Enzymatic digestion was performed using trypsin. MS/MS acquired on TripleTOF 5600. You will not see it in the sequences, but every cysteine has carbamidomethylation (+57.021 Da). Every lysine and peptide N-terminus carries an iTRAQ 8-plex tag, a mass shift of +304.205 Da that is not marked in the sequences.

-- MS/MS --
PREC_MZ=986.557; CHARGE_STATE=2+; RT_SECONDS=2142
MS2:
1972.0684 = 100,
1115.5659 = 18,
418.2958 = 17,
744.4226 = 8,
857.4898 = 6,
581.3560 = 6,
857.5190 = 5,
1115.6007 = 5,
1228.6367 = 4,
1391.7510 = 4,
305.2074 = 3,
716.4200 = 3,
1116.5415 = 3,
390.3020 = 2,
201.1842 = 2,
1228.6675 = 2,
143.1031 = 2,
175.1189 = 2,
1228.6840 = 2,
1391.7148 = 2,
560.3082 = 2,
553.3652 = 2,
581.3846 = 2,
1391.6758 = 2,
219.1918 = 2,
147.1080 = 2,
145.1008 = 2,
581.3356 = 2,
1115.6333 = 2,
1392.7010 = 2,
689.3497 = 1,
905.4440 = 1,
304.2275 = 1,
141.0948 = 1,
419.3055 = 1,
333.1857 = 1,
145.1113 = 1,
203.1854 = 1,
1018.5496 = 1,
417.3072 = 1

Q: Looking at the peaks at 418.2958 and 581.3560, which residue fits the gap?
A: Taking the difference yields 163.0602, in agreement with tyrosine (Y), residue mass 163.0633.

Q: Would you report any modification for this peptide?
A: No, there is none to report.

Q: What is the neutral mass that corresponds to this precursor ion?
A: (m/z − 1.00728) × 2 = 1971.099 Da.

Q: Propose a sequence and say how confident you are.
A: IYYLPLSEEQVSAR 99%

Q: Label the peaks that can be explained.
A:
175.1189: y1
333.1857: y3
390.3020: a1
418.2958: b1
553.3652: a2
560.3082: y5
581.3560: b2
689.3497: y6
716.4200: a3
744.4226: b3
857.5190: b4
905.4440: y8
1115.5659: y10
1228.6675: y11
1391.7148: y12
1972.0684: prec

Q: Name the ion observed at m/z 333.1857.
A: You are looking at y3 at m/z 333.1857, which corresponds to the last 3 residues (SAR), charge 1+.

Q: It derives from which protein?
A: SAP domain-containing protein (Ahy_A10g050154, A0A445B8P8), residues 708 to 721 (other genes whose proteins hold it: 1).

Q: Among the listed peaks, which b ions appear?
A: b1, b2, b3 and b4.